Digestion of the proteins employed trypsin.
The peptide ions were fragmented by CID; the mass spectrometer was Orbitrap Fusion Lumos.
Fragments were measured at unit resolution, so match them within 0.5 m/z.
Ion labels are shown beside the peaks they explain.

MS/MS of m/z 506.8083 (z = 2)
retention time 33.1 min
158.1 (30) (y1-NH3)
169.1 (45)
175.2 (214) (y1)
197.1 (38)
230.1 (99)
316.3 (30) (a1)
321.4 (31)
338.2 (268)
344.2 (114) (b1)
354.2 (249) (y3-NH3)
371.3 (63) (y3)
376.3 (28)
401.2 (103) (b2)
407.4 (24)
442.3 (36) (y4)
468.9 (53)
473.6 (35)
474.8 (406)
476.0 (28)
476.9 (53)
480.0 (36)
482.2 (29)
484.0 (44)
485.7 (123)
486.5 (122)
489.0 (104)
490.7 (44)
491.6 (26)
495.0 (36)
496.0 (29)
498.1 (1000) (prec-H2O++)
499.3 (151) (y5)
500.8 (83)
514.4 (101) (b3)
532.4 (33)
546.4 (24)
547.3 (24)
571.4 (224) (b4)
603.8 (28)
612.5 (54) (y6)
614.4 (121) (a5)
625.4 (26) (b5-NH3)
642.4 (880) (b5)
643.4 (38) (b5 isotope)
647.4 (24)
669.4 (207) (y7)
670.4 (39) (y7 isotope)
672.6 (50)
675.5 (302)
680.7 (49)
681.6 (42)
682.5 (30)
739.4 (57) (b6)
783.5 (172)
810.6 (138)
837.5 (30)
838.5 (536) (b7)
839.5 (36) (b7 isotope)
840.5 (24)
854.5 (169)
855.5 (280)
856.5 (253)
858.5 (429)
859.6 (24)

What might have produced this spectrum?
[+229.1629]-NGLGAPVR (confidence 99%)

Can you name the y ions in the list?
y1, y3, y4, y5, y6 and y7.